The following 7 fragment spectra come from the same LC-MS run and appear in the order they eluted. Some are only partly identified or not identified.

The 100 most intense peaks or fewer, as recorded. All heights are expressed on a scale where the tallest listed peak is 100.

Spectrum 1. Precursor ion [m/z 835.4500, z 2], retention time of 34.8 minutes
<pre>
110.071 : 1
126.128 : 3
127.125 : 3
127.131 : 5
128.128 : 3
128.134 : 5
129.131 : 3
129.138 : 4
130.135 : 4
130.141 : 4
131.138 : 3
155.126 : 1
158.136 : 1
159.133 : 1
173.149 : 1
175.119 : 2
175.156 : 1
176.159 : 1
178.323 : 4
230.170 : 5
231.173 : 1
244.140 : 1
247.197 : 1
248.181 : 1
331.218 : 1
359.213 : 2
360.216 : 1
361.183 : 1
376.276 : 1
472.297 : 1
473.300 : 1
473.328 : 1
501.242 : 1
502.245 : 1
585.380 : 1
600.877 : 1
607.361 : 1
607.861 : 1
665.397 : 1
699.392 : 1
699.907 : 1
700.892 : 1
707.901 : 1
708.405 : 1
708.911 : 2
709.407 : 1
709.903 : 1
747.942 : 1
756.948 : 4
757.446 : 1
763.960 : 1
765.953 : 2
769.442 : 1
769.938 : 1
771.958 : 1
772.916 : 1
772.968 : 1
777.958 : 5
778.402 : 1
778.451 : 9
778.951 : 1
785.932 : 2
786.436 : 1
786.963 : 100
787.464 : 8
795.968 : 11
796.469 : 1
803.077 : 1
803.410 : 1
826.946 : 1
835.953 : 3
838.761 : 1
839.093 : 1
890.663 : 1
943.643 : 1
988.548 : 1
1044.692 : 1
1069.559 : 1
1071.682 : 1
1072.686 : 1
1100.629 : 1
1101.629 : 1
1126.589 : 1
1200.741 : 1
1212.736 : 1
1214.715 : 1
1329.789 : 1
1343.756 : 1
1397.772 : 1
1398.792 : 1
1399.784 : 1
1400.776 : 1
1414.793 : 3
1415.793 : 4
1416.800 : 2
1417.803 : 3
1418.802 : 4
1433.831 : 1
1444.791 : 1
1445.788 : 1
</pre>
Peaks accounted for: tag reporter 126.128; tag reporter 127.125; tag reporter 127.131; tag reporter 128.128; tag reporter 128.134; tag reporter 129.131; tag reporter 129.138; tag reporter 130.135; tag reporter 130.141; tag reporter 131.138; y1 175.119; cleaved tag 230.170; cleaved tag isotope 231.173; y2-H3PO4 244.140; a1 331.218; b1 359.213; b1 isotope 360.216; b2 472.297; b2 isotope 473.300; y4-H3PO4 501.242; y4-H3PO4 isotope 502.245; b3 585.380; y8-H3PO4^2 607.361; b8-H3PO4^2 699.392; prec-NH3^2 826.946; b5 1071.682; y7-H3PO4 1100.629
Shortlist:
- [+229.1629]-EILK[+229.1629]EQES[+79.9663]R [probable]
Species: Mus musculus

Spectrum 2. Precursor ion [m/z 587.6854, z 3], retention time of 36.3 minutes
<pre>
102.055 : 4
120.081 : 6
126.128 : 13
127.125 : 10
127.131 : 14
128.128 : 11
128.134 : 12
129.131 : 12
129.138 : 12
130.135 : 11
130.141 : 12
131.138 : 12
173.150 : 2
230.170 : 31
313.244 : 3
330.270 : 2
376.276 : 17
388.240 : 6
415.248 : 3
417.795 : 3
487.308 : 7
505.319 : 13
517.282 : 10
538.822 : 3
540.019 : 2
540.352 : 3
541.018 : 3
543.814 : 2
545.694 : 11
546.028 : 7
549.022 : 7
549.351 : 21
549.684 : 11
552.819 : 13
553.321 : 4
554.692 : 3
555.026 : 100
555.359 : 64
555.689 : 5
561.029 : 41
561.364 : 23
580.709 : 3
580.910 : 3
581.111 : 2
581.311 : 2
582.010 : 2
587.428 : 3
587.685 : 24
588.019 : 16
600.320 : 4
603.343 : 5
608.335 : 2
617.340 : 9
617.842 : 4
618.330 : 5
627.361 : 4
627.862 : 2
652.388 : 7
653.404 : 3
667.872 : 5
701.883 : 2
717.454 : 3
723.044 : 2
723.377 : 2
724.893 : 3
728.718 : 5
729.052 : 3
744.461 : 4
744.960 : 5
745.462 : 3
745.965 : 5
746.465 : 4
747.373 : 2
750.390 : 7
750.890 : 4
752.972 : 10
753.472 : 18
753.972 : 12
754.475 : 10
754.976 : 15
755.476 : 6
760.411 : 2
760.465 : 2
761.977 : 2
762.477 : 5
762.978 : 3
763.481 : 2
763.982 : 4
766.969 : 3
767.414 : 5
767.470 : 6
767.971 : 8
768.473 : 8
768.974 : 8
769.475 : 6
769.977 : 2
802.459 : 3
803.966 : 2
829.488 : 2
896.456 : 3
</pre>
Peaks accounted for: imm. F 120.081; tag reporter 126.128; tag reporter 127.125; tag reporter 127.131; tag reporter 128.128; tag reporter 128.134; tag reporter 129.131; tag reporter 129.138; tag reporter 130.135; tag reporter 130.141; tag reporter 131.138; cleaved tag 230.170; y1 376.276; b5-H3PO4^2 415.248; y3^2 417.795; prec-H3PO4^3 555.026; prec-H3PO4^3 isotope 555.359; prec-H3PO4^3 2nd isotope 555.689; prec-NH3^3 582.010; prec^3 587.685; prec^3 isotope 588.019; y6-H2O^2 627.361; y6-H2O^2 isotope 627.862; b4 760.465; b5-H3PO4 829.488
Shortlist:
- [+229.1629]-IFRNS[+79.9663]TK[+229.1629]K[+229.1629] [probable]
Species: Mus musculus

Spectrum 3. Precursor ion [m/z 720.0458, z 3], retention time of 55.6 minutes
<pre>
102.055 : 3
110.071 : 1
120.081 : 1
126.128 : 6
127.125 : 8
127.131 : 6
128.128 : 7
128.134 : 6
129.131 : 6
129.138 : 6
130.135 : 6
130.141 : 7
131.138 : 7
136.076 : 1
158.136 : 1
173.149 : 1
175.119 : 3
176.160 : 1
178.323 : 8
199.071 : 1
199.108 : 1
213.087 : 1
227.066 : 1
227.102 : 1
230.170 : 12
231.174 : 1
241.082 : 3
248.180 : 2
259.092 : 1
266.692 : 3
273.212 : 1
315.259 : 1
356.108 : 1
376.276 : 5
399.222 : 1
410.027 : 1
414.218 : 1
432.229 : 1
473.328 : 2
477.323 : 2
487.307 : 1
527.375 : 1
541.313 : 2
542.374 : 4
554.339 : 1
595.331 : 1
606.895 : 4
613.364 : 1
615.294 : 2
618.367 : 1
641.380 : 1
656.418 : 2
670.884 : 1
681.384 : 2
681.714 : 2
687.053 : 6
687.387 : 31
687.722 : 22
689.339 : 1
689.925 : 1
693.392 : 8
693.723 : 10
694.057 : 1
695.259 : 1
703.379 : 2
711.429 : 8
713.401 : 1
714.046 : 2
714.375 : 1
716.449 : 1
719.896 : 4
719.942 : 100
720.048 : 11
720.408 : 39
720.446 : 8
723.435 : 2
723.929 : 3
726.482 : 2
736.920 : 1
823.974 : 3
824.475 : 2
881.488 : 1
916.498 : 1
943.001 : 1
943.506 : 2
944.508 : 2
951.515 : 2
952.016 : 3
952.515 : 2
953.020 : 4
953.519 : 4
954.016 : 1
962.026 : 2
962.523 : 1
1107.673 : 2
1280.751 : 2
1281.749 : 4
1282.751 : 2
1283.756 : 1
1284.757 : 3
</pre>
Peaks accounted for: imm. E 102.055; tag reporter 126.128; tag reporter 127.125; tag reporter 127.131; tag reporter 128.128; tag reporter 128.134; tag reporter 129.131; tag reporter 129.138; tag reporter 130.135; tag reporter 130.141; tag reporter 131.138; imm. Y 136.076; y1 175.119; cleaved tag 230.170; cleaved tag isotope 231.174; y2^2 266.692; b2-H2O 414.218; b2 432.229; y7^2 554.339; b5-H3PO4 615.294; y8^2 618.367; prec-H3PO4^3 687.387; prec-H3PO4^3 isotope 687.722; b5-H2O 695.259; prec-H2O^3 714.046; prec-H2O^3 isotope 714.375; prec^3 720.048; y10^2 723.435; y7 1107.673
Shortlist:
- [+229.1629]-SDGGS[+79.9663]PIQGYIIEK[+229.1629]R [favoured]
- [+229.1629]-S[+79.9663]DGGSPIQGYIIEK[+229.1629]R [outside chance]
Localization is not certain.
Species: Mus musculus

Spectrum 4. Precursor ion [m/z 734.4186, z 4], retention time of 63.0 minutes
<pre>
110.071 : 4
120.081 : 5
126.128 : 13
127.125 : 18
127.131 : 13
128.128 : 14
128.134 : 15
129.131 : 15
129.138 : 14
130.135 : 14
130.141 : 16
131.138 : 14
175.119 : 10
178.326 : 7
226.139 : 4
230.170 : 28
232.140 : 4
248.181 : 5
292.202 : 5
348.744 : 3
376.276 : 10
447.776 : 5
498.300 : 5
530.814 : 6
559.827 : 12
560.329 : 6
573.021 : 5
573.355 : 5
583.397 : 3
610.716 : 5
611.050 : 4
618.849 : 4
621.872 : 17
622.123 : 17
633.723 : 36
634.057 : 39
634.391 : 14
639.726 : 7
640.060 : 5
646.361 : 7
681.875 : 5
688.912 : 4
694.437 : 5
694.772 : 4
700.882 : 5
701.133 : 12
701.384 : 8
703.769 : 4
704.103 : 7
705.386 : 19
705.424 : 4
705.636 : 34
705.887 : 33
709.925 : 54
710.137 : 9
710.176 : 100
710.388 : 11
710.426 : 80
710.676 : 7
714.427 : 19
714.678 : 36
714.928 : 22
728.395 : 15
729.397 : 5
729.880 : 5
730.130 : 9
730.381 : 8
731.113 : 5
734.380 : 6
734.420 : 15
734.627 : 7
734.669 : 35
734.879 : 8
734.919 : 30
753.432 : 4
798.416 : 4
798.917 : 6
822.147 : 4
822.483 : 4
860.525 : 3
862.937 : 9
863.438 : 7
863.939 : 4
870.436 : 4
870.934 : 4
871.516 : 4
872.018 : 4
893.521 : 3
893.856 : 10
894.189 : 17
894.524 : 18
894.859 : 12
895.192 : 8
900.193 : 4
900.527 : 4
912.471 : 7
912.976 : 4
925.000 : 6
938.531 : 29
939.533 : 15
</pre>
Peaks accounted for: tag reporter 126.128; tag reporter 127.125; tag reporter 127.131; tag reporter 128.128; tag reporter 128.134; tag reporter 129.131; tag reporter 129.138; tag reporter 130.135; tag reporter 130.141; tag reporter 131.138; y1 175.119; cleaved tag 230.170; b6^2 559.827; b6^2 isotope 560.329; b9^3 573.021; b9^3 isotope 573.355; b10^3 610.716; b10^3 isotope 611.050; b4 646.361; prec-H3PO4^4 709.925; prec-H3PO4^4 isotope 710.176; y6-H2O 710.388; prec-H3PO4^4 2nd isotope 710.426; prec-H3PO4^4 3rd isotope 710.676; y6 728.395; y6 isotope 729.397; prec^4 734.420; prec^4 isotope 734.669; prec^4 2nd isotope 734.919; y8 938.531; y8 isotope 939.533
Shortlist:
- [+229.1629]-TSIDK[+229.1629]DIQK[+229.1629]LS[+79.9663]PIPEEVVR [secure]
Species: Mus musculus

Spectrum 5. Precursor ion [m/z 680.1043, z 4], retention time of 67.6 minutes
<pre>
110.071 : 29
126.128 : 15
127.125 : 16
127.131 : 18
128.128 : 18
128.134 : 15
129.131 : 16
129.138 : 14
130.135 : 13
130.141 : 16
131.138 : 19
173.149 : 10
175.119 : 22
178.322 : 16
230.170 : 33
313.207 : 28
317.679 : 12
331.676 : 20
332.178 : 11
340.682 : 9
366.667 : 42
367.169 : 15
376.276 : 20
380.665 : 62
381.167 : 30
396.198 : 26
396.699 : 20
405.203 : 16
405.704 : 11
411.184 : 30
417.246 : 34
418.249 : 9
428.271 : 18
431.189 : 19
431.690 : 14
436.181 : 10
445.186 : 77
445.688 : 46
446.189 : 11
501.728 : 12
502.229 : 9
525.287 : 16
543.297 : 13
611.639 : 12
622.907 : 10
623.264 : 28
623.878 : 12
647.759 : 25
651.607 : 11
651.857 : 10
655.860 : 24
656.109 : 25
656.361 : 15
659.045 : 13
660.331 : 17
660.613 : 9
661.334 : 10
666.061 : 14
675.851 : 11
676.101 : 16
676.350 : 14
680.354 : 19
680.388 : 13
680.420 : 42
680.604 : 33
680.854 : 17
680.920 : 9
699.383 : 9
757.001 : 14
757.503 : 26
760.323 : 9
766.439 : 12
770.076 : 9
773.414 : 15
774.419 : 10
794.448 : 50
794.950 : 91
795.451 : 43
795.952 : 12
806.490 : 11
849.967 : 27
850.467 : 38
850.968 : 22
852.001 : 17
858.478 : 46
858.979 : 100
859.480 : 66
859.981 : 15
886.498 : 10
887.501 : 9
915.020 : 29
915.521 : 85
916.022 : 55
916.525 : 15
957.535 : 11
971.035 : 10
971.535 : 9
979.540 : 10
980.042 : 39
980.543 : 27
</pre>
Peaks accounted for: imm. H 110.071; tag reporter 126.128; tag reporter 127.125; tag reporter 127.131; tag reporter 128.128; tag reporter 128.134; tag reporter 129.131; tag reporter 129.138; tag reporter 130.135; tag reporter 130.141; tag reporter 131.138; y1 175.119; cleaved tag 230.170; b4-H3PO4^2 331.676; b4-H3PO4^2 isotope 332.178; b4^2 380.665; b4^2 isotope 381.167; b5-H3PO4^2 396.198; b5-H3PO4^2 isotope 396.699; b1 411.184; y3 417.246; y3 isotope 418.249; b5-H2O^2 436.181; b5^2 445.186; b5^2 isotope 445.688; b5^2 2nd isotope 446.189; b6^2 501.728; b6^2 isotope 502.229; b3-H3PO4 525.287; b3 623.264; y5 660.331; y5 isotope 661.334; prec-NH3^4 675.851; prec-NH3^4 isotope 676.101; prec-NH3^4 2nd isotope 676.350; b4 760.323; y6 773.414; y6 isotope 774.419; y12^2 794.448; y12^2 isotope 794.950; y12^2 2nd isotope 795.451; y12^2 3rd isotope 795.952; y13-NH3^2 849.967; y13-NH3^2 isotope 850.467; y13-NH3^2 2nd isotope 850.968; y13^2 858.478; y7 886.498; y7 isotope 887.501; y14^2 915.020; y8 957.535; y15-NH3^2 971.035; y15-NH3^2 isotope 971.535; y15^2 979.540
Shortlist:
- [+229.1629]-T[+79.9663]PDHEIQGSK[+229.1629]EALIQDLER [secure]
Species: Mus musculus

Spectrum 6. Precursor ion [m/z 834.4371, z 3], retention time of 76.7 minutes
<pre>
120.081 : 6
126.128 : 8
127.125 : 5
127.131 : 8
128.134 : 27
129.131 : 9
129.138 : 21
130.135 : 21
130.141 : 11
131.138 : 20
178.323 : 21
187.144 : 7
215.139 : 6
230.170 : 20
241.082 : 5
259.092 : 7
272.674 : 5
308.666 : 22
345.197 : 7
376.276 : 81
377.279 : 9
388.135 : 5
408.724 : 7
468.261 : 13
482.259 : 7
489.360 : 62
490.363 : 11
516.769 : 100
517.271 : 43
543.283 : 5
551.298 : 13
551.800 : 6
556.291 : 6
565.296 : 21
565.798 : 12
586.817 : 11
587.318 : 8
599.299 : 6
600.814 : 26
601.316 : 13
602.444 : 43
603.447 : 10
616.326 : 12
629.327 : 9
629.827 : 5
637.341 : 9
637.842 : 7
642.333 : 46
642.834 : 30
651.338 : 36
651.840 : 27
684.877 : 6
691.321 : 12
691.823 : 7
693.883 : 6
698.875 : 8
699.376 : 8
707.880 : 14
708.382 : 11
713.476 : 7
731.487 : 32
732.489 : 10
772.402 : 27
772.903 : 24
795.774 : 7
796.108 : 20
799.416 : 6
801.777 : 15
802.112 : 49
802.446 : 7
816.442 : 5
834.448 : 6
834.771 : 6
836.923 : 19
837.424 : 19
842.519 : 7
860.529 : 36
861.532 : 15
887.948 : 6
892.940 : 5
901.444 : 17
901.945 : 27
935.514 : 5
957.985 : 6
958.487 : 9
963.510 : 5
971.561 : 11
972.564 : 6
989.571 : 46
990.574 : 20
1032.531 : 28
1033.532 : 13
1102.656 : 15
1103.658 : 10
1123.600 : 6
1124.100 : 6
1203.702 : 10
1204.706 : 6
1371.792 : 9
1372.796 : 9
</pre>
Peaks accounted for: imm. F 120.081; tag reporter 126.128; tag reporter 127.125; tag reporter 127.131; tag reporter 128.134; tag reporter 129.131; tag reporter 129.138; tag reporter 130.135; tag reporter 130.141; tag reporter 131.138; int. TI-CO 187.144; int. TI 215.139; cleaved tag 230.170; int. EE-H2O 241.082; int. EE 259.092; b3^2 308.666; b1 345.197; y1 376.276; y1 isotope 377.279; int. EEE 388.135; b5^2 408.724; b6^2 482.259; y2 489.360; y2 isotope 490.363; b7-H3PO4^2 516.769; b7-H3PO4^2 isotope 517.271; b8-H3PO4^2 565.296; b8-H3PO4^2 isotope 565.798; b3-NH3 599.299; b9-H3PO4^2 600.814; b9-H3PO4^2 isotope 601.316; y3 602.444; y3 isotope 603.447; b3 616.326; y14^3 629.327; b10-H3PO4^2 651.338; b10-H3PO4^2 isotope 651.840; b10-H2O^2 691.321; b10-H2O^2 isotope 691.823; b11-H3PO4^2 707.880; b11-H3PO4^2 isotope 708.382; y4-H2O 713.476; y4 731.487; y4 isotope 732.489; b12-H3PO4^2 772.402; b12-H3PO4^2 isotope 772.903; b5-NH3 799.416; prec-H3PO4^3 801.777; b5 816.442; b13-H3PO4^2 836.923; b13-H3PO4^2 isotope 837.424; y5-H2O 842.519; y5 860.529; y5 isotope 861.532; b14-H3PO4^2 901.444; b14-H3PO4^2 isotope 901.945; a6 935.514; b15-H3PO4^2 957.985; b15-H3PO4^2 isotope 958.487; b6 963.510; y6-H2O 971.561; y6-H2O isotope 972.564; y6 989.571; y6 isotope 990.574; b7-H3PO4 1032.531; b7-H3PO4 isotope 1033.532; y7 1102.656; y7 isotope 1103.658; y8 1203.702; y8 isotope 1204.706; y10 1371.792; y10 isotope 1372.796
Shortlist:
- [+229.1629]-DRDVTFS[+79.9663]PATIEEELIK[+229.1629] [secure]
Species: Mus musculus

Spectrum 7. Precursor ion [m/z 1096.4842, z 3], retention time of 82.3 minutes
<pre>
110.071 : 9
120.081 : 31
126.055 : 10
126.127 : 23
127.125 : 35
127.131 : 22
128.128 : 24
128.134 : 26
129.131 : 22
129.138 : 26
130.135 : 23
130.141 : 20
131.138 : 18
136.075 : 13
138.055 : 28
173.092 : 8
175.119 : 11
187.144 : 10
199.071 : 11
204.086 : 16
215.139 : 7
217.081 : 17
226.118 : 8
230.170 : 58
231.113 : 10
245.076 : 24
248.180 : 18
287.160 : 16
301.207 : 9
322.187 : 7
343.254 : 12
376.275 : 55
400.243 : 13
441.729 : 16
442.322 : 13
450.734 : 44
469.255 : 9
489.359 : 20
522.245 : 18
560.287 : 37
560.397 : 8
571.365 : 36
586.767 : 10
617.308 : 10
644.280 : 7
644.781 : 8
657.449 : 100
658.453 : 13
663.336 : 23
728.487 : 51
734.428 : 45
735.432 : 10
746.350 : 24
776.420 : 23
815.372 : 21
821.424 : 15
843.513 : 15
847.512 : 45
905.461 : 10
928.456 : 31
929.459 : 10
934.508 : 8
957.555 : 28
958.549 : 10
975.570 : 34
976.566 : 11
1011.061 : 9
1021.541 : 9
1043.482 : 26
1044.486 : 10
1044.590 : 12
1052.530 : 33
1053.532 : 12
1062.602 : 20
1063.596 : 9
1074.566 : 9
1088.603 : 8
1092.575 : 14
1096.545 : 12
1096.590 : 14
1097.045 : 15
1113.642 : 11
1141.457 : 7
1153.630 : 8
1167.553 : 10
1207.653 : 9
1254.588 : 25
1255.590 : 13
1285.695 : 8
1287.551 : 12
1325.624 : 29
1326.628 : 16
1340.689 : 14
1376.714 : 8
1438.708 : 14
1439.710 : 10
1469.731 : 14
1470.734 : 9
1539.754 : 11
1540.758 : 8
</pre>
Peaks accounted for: imm. H 110.071; imm. F 120.081; tag reporter 126.127; tag reporter 127.125; tag reporter 127.131; tag reporter 128.128; tag reporter 128.134; tag reporter 129.131; tag reporter 129.138; tag reporter 130.135; tag reporter 130.141; tag reporter 131.138; y1 175.119; cleaved tag 230.170; b1 301.207; y2 322.187; y3 469.255; b4 560.287; b5 617.308; y5 663.336; b6 746.350; y6 776.420; b7-H3PO4 815.372; y7 905.461; b8-H3PO4 928.456; b8-H3PO4 isotope 929.459; b9-H3PO4 1043.482; b9-H3PO4 isotope 1044.486; y8 1052.530; y8 isotope 1053.532; b9 1141.457; y9 1167.553; y10 1254.588; y10 isotope 1255.590; b11-H3PO4 1287.551; y11 1325.624; y11 isotope 1326.628; y12 1438.708; y12 isotope 1439.710; y13 1539.754; y13 isotope 1540.758
Shortlist:
- [+229.1629]-ASGDGES[+79.9663]LDEDSEFTLASDFEIGHFFR [secure]
Species: Mus musculus
Another precursor seems to contribute: [+229.1629]-IVEYLQSYDEITAM[+15.9949]TGDGVNDAPALK[+229.1629], charge 3, m/z 1096.56; its peaks: y1 376.275; b2 442.322; y2 489.359; y3 560.397; b3 571.365; y4 657.449; y5 728.487; b4 734.428; y6 843.513; b5 847.512; y7 957.555; b6 975.570; b7 1062.602; y9 1113.642; y11 1285.695; b9 1340.689; b10 1469.731

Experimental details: This sample is of Mus musculus origin. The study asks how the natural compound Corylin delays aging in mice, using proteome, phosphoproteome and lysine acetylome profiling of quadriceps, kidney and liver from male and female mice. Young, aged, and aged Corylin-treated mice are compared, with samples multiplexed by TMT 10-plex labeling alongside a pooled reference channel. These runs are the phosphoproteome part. Digestion was done with trypsin. Run on Orbitrap Fusion Lumos.